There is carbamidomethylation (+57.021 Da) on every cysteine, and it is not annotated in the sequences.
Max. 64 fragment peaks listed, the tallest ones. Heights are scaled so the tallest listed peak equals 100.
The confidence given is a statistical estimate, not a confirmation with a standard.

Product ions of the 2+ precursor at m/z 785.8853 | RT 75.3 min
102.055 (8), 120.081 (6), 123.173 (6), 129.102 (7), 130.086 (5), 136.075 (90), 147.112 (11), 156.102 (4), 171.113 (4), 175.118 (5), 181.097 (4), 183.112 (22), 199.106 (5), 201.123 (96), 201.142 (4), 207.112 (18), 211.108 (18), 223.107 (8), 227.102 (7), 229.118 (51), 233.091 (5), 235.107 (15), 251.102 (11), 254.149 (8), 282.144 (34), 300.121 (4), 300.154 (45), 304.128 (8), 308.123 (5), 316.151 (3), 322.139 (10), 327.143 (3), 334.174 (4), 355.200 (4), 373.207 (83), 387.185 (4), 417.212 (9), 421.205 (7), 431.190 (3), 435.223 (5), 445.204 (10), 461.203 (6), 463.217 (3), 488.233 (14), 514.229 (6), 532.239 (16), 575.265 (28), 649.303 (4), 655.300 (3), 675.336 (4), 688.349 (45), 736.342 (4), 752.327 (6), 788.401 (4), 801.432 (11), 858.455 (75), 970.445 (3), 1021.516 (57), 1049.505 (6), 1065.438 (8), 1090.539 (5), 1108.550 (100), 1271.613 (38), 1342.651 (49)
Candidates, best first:
#1 EVAYSYGILSDPEK [99%]
PTMs: none
Formula: C71H107N15O25
Theoretical neutral mass: 1569.7563 Da
Mass error: -0.1 ppm
Intensity explained: 89%
Cleavages seen: 11 of 13
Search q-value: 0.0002
From protein: J domain-containing protein (AXG93_4360s1070, A0A176W3W5)
Residues: 64-77
Organism: Marchantia polymorpha
Neutral mass: 1569.756 Da
Order not shown by the fragments: E1-V2, P12-E13
What each peak is:
- a1, 102.06
- y1-H2O, 129.10
- y1-NH3, 130.09
- Imm-Y, 136.08
- y1, 147.11
- int VA, 171.11
- int PE-CO, 199.11
- a2, 201.12
- int AY-CO, 207.11
- b2-H2O, 211.11
- int YS-CO, 223.11
- int PE, 227.10
- b2, 229.12
- int YS-H2O, 233.09
- int AY, 235.11
- int YS, 251.10
- b3-H2O, 282.14
- b3, 300.15
- int AYS-H2O, 304.13
- int SYG, 308.12
- int LSD, 316.15
- int AYS, 322.14
- int VAY, 334.17
- y3-H2O, 355.20
- y3, 373.21
- int VAYS, 421.21
- a4, 435.22
- b4-H2O, 445.20
- b4, 463.22
- y4, 488.23
- b5-H2O, 532.24
- y5, 575.27
- y6, 688.35
- b7-H2O, 752.33
- y7, 801.43
- y8, 858.46
- y9, 1021.52
- y10-H2O, 1090.54
- y10, 1108.55
- y11, 1271.61
- y12, 1342.65

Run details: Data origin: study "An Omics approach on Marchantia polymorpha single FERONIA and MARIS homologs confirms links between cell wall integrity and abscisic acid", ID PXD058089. Sample species: Marchantia polymorpha. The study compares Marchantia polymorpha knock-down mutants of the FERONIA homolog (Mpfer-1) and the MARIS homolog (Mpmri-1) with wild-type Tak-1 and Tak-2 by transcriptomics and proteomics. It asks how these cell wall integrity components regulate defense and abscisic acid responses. Recorded for this sample: run type: fraction series; material: thallus with rhizoids; pooled conditions: Tak-1, Tak-2, Mpfer-1, Mpmri-1; extract: strong cation exchange fractionation; fraction: SCX fraction 5. Protein cleavage by trypsin. Fragmentation by HCD; spectra measured on Q Exactive Plus.